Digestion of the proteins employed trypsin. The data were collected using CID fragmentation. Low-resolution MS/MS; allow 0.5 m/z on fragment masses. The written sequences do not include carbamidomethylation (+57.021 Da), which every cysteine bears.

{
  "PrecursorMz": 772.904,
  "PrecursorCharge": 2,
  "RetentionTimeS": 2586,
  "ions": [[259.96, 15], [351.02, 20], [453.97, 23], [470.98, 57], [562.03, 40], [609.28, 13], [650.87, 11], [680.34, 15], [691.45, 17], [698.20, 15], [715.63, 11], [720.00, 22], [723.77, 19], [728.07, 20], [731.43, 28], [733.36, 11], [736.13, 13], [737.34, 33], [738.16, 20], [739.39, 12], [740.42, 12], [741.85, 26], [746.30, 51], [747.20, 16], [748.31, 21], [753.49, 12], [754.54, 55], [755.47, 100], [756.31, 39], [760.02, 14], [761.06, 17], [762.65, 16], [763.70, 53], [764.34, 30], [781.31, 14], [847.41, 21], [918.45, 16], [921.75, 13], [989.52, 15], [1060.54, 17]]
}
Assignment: GGTGIVAAATGTDGQIR (prob. 90%)
Modified residues: none
Calculated monoisotopic mass: 1543.7954 Da
Explained intensity: 25%
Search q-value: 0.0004
Peak labels: 746.30 [y_7], 847.41 [y_8], 918.45 [y_9], 989.52 [y_10], 1060.54 [y_11], 698.20 [b_9], 609.28 [b_8-H2O], 680.34 [b_9-H2O], 781.31 [b_10-H2O], 763.70 [prec-H2O^2], 747.20 [y_7 isotope]